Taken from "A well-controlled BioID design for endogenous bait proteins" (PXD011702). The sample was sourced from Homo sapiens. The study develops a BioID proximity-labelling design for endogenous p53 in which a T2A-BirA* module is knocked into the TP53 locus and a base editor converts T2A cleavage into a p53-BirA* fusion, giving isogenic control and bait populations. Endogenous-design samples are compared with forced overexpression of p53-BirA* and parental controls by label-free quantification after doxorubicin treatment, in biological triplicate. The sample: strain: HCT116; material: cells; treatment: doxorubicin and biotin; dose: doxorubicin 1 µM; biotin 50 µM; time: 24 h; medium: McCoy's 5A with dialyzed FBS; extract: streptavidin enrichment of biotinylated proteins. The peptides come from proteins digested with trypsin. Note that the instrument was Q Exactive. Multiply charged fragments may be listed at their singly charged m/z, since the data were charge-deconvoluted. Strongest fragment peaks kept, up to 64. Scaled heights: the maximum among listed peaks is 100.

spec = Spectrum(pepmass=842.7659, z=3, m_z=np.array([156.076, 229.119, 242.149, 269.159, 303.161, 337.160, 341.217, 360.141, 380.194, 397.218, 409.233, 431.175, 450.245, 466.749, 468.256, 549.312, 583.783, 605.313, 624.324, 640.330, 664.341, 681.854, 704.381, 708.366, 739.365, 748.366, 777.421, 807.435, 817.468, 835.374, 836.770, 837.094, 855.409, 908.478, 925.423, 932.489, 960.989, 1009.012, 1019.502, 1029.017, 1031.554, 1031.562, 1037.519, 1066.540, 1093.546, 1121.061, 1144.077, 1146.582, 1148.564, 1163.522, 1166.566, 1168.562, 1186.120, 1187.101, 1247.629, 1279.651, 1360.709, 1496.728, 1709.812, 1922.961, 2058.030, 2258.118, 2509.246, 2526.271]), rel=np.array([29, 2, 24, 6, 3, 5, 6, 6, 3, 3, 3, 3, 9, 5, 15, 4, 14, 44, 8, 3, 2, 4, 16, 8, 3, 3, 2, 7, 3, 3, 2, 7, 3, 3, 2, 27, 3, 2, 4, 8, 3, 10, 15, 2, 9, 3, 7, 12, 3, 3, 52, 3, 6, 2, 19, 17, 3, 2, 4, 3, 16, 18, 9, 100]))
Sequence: LQVEHTVTEEITDVDLVHAQIH, very high
Calculated monoisotopic mass: 2525.2762 Da | Mass error: -0.1 ppm | Matched intensity: 89% | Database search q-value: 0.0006 | Source protein: Pyruvate carboxylase, mitochondrial (PC, P11498) | Protein positions: 329-350 | Specificity: one end was not made by the enzyme
Fragment annotation: y1 = 156.076, y2 = 269.159, y3 = 397.218, y4 = 468.256, y5 = 605.313, y5^2 = 303.161, y6 = 704.381, y7 = 817.468, y7^2 = 409.233, y8 = 932.489, y8^2 = 466.749, y9 = 1031.562, y10 = 1146.582, y11 = 1247.629, y11^2 = 624.324, y12 = 1360.709, y18^2 = 1029.017, y19^2 = 1093.546, b2 = 242.149, b3 = 341.217, b6 = 708.366, b7 = 807.435, b8 = 908.478, b9 = 1037.519, b10 = 1166.566, b10^2 = 583.783, b11 = 1279.651, b11^2 = 640.330, b13^2 = 748.366, b15 = 1709.812, b15^2 = 855.409, b20 = 2258.118, b21^2 = 1186.120, y3-17 = 380.194, y4-18 = 450.245, b9-18 = 1019.502, b10-18 = 1148.564, b12-18^2 = 681.854, b13-18^2 = 739.365, b20-17^2 = 1121.061, precursor-18^3 = 836.770, precursor-17^3 = 837.094, precursor = 2526.271, internal VE = 229.119, internal HAQ = 337.160, internal TEE = 360.141, internal TDVD = 431.175